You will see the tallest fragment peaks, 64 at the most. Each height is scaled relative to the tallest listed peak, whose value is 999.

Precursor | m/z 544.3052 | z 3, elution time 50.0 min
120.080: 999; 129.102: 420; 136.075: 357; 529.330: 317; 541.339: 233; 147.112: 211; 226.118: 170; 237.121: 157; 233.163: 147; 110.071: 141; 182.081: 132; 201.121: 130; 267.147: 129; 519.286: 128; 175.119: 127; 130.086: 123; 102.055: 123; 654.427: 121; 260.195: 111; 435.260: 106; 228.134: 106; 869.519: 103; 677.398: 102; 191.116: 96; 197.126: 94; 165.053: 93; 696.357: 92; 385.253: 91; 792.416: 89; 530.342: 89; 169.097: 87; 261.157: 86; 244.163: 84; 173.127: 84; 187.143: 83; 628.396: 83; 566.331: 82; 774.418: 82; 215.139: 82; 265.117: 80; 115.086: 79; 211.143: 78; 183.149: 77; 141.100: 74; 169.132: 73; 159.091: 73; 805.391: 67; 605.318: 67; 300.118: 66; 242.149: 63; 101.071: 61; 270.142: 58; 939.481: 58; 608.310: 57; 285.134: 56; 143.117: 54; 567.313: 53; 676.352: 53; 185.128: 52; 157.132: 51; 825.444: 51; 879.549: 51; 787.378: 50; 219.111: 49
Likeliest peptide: TYLNLPSDVVPATLK [probable]
Mods: none
Precursor error: -2.5 ppm
Backbone bonds with an ion: 6 of 14
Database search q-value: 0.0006
Measured neutral mass: 1629.894 Da
Fragment assignments:
  129.102 y1-H2O
  130.086 y1-NH3
  136.075 immonium Y
  147.112 y1
  237.121 a2
  260.195 y2
  265.117 b2
  529.330 y5
  605.318 b5
  628.396 y6

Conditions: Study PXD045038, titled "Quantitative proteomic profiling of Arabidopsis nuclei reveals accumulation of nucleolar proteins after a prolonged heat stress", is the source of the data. Species sampled: Arabidopsis thaliana. Sample details: strain: Col-0; material: seedling nuclei; time: 15-day-old seedlings; medium: MS medium with 1% sucrose; extract: nuclear protein extract. Digestion enzyme: trypsin. The instrument was Q Exactive Plus.